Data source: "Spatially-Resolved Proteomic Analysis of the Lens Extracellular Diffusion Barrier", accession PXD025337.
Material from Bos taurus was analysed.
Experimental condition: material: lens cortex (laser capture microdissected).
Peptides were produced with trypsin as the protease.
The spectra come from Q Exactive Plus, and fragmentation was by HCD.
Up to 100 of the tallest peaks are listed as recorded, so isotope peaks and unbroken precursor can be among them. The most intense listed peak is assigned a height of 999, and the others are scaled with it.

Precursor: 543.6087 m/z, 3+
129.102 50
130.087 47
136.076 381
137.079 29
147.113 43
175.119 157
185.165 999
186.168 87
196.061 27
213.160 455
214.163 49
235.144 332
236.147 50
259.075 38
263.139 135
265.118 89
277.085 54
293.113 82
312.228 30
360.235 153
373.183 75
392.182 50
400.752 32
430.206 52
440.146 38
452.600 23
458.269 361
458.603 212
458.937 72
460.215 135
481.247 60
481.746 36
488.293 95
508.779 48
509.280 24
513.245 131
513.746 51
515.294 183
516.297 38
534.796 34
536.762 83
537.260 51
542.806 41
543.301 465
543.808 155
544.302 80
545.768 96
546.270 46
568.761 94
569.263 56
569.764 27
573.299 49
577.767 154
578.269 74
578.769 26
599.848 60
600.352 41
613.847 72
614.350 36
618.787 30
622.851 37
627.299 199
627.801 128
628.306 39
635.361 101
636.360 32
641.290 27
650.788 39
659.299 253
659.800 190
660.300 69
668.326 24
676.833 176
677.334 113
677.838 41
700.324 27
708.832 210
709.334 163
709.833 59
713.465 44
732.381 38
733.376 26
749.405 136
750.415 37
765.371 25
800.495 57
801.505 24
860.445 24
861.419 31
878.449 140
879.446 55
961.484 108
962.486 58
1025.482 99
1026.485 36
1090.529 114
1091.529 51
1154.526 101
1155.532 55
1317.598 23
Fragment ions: 175.12 [y(1)+], 360.24 [y(3)+], 488.29 [y(4)+], 635.36 [y(5)+], 749.41 [y(6)+], 878.45 [y(7)+], 1025.48 [y(8)+], 513.25 [y(8)++], 1154.53 [y(9)+], 577.77 [y(9)++], 1317.60 [y(10)+], 659.30 [y(10)++], 708.83 [y(11)++], 765.37 [y(12)++], 213.16 [b(2)+], 312.23 [b(3)+], 732.38 [y(6)-NH3+], 860.45 [y(7)-H2O+], 861.42 [y(7)-NH3+], 961.48 [y(8)-CH4SO+], 481.25 [y(8)-CH4SO++], 1090.53 [y(9)-CH4SO+], 545.77 [y(9)-CH4SO++], 568.76 [y(9)-H2O++], 627.30 [y(10)-CH4SO++], 650.79 [y(10)-NH3++], 676.83 [y(11)-CH4SO++], 700.32 [y(11)-NH3++], 733.38 [y(12)-CH4SO++], 185.17 [a(2)+], 235.14 [VY-CO internal], 259.08 [EM(ox)-H2O internal], 263.14 [VY internal], 265.12 [YE-CO internal], 277.09 [EM(ox) internal], 293.11 [YE internal], 392.18 [VYE internal], 440.15 [YEM(ox) internal], 136.08 [Imm-Y], 137.08 [Imm-Y isotope], 186.17 [a(2)+ isotope], 214.16 [b(2)+ isotope], 236.15 [VY-CO internal isotope], 481.75 [y(8)-CH4SO++ isotope], 513.75 [y(8)++ isotope], 546.27 [y(9)-CH4SO++ isotope], 569.26 [y(9)-H2O++ isotope], 569.76 [y(9)-H2O++ 2nd isotope], 578.27 [y(9)++ isotope], 578.77 [y(9)++ 2nd isotope], 627.80 [y(10)-CH4SO++ isotope], 628.31 [y(10)-CH4SO++ 2nd isotope], 636.36 [y(5)+ isotope], 659.80 [y(10)++ isotope], 660.30 [y(10)++ 2nd isotope], 677.33 [y(11)-CH4SO++ isotope], 677.84 [y(11)-CH4SO++ 2nd isotope], 709.33 [y(11)++ isotope], 709.83 [y(11)++ 2nd isotope], 750.42 [y(6)+ isotope], 879.45 [y(7)+ isotope], 962.49 [y(8)-CH4SO+ isotope], 1026.49 [y(8)+ isotope], 1091.53 [y(9)-CH4SO+ isotope], 1155.53 [y(9)+ isotope]
Interpretation: VIVYEM(ox)ENFQGKR (99%)
Formula: C72H113N19O22S; Theoretical neutral mass: 1627.8028 Da; Error: +0.9 ppm; Order not shown by the fragments: G11-K12